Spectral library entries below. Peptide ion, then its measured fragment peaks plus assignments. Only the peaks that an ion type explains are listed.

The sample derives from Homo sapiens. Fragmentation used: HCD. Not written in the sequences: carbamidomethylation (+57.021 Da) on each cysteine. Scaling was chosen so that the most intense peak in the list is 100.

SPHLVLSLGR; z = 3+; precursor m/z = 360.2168
(110.072, 13) H immonium
(158.092, 11) y1-NH3+
(173.129, 16) int(LS-CO)
(175.119, 16) y1+
(201.124, 5) int(LS)
(215.114, 15) y2-NH3+
(223.155, 12) int(HL-CO)
(232.140, 43) y2+
(235.119, 18) int(PH)
(251.150, 27) int(HL)
(304.140, 18) b3-H2O+
(322.151, 16) b3+
(328.197, 4) y3-NH3+
(345.224, 35) y3+
(348.204, 4) int(PHL)
(350.219, 13) int(HLV)
(407.241, 7) a4+
(414.246, 6) y4-H2O+
(417.224, 6) b4-H2O+
(432.256, 100) y4+
(435.235, 26) b4+
(438.775, 3) y8-H2O++
(447.274, 4) int(PHLV)
(506.308, 8) a5+
(516.293, 8) b5-H2O+
(527.329, 4) y5-H2O+
(534.304, 26) b5+
(545.340, 19) y5+
(644.412, 4) y6+
(647.384, 4) b6+
(757.491, 2) y7+
Confidence in the match: confident, 99%